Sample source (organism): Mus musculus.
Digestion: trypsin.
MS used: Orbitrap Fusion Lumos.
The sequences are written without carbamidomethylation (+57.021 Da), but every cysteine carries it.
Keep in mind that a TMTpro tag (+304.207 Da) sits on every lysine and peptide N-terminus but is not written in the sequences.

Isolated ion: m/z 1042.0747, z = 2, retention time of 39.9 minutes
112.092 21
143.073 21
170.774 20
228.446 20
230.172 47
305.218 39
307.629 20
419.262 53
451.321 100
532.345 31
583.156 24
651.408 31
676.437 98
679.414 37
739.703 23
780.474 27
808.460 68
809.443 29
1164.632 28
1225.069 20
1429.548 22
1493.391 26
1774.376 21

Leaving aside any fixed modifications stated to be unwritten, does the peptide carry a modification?
The answer is no.

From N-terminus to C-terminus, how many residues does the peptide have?
Residue count: 12.

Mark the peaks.
451.321: y1 +K
676.437: y3 +PQ
419.262: b1 +N
532.345: b2 +L
679.414: b3 +F
808.460: b4 +E
1164.632: b7 +VQE
305.218: cleaved tag

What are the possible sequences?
{"NLFEVQENEPQK": "firm"}

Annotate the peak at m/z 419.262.
You are looking at b1 at m/z 419.262, which corresponds to the first residue (N), charge 1+.

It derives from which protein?
Voltage-dependent calcium channel subunit alpha-2/delta-2 (Cacna2d2, Q6PHS9), residues 106 to 117.

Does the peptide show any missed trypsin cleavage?
No.